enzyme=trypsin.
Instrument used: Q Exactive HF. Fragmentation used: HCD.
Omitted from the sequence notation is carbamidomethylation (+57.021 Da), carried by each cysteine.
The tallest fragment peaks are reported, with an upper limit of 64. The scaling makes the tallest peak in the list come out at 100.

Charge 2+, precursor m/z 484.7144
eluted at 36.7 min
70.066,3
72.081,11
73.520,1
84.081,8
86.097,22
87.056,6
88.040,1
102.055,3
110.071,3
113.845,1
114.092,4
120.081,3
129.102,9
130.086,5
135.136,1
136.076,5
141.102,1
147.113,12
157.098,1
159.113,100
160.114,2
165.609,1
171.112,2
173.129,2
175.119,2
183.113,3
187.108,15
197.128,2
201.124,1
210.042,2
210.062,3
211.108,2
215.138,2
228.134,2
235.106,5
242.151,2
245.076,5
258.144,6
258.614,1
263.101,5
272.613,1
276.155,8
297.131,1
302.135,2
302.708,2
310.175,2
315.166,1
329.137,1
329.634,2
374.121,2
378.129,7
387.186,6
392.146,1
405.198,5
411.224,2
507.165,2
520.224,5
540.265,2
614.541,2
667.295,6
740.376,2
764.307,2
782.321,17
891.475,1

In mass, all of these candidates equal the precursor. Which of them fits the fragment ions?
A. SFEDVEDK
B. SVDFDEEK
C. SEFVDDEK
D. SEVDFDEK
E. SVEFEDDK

SVDFDEEK, choice B. Matched b and y fragment ions: 2 for A, 8 for B, 2 for C, 2 for D and 3 for E.

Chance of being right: 0.99
Matched peaks:
159.113 → a2
782.321 → y6
187.108 → b2
147.113 → y1
72.081 → Imm-V
129.102 → y1-H2O
84.081 → Imm-K-NH3
276.155 → y2
378.129 → internal-DFD
258.144 → y2-H2O
667.295 → y5
387.186 → y3-H2O
245.076 → internal-DE
235.106 → internal-DF-CO
263.101 → internal-DF
520.224 → y4
405.198 → y3
130.086 → y1-NH3
120.081 → Imm-F
102.055 → Imm-E
374.121 → internal-DEE
764.307 → y6-H2O
302.135 → b3
88.040 → Imm-D
392.146 → internal-FDE